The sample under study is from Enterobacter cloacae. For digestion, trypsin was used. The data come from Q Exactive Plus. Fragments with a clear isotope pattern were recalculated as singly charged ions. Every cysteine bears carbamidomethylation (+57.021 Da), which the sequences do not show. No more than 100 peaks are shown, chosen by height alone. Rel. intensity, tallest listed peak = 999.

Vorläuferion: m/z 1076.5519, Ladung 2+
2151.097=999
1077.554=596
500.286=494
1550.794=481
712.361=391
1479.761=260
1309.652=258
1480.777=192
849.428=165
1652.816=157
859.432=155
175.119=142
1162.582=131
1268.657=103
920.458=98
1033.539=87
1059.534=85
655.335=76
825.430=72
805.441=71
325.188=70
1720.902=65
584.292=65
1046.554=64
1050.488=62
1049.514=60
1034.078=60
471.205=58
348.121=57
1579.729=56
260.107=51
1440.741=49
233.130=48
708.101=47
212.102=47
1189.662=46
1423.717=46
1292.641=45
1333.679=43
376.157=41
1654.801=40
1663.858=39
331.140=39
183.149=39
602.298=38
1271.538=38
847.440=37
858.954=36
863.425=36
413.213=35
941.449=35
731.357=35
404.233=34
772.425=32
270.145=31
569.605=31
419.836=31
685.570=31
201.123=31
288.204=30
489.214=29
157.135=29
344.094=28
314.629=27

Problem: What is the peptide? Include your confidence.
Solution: AGMATGLAGLFIEAHPDPANAK (highly likely)

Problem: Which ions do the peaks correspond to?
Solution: 500.286: y5+, 712.361: y7+, 849.428: y8+, 920.458: y9+, 1049.514: y10+, 1162.582: y11+, 1309.652: y12+, 655.335: y12++, 1479.761: y14+, 1550.794: y15+, 1663.858: y16+, 1720.902: y17+, 260.107: b3+, 331.140: b4+, 489.214: b6+, 602.298: b7+, 1440.741: b15+, 1652.816: b17+, 201.123: y2-NH3+, 1292.641: y12-NH3+, 471.205: b6-H2O+, 584.292: b7-H2O+, 825.430: b10-H2O+, 1480.777: y14+ isotope

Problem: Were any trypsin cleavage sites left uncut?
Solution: The peptide contains none.